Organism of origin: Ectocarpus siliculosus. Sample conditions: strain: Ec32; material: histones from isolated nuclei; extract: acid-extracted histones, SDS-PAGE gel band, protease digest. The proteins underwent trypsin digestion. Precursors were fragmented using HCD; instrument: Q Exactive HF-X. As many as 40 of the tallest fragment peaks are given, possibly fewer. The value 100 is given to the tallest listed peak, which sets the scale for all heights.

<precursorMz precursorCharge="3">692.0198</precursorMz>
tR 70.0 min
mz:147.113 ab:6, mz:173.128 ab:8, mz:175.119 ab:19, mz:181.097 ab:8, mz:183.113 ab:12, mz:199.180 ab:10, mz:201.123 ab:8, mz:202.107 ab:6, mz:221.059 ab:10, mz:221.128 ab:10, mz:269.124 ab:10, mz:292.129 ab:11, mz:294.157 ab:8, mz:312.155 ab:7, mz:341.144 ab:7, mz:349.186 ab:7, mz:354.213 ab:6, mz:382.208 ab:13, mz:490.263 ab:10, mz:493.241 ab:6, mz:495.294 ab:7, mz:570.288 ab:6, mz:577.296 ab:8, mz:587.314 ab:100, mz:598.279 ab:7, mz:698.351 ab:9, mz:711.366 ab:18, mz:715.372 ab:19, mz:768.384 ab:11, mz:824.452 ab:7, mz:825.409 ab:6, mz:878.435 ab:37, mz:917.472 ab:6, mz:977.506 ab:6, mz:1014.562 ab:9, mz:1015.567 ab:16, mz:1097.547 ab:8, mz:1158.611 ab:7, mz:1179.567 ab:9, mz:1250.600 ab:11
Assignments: 587.314 y5, 878.435 y7, 175.119 y1, 715.372 y6, 711.366 b7, 382.208 int(PGNI), 183.113 b2-H2O, 292.129 int(YQ), 1250.600 y11, 269.124 int(PGN), 490.263 y4, 698.351 y6-NH3, 1179.567 y10, 201.123 b2, 294.157 y5++, 1097.547 b11, 173.128 a2, 824.452 b8, 495.294 int(PGNII), 598.279 b6, 312.155 b3-H2O, 349.186 y6-H2O++, 977.506 y8, 570.288 y5-NH3
Leading candidate: VTEPGNIIASDVYQPSLDR (confidence 0.99)
PTMs: none
Elemental formula: C90H144N24O32
Calculated monoisotopic mass: 2073.0378 Da
Mass error: -0.1 ppm
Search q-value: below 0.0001
Source protein: Pyrroline-5-carboxylate reductase (P5CR, D7G6J4)
Measured neutral mass: 2073.038 Da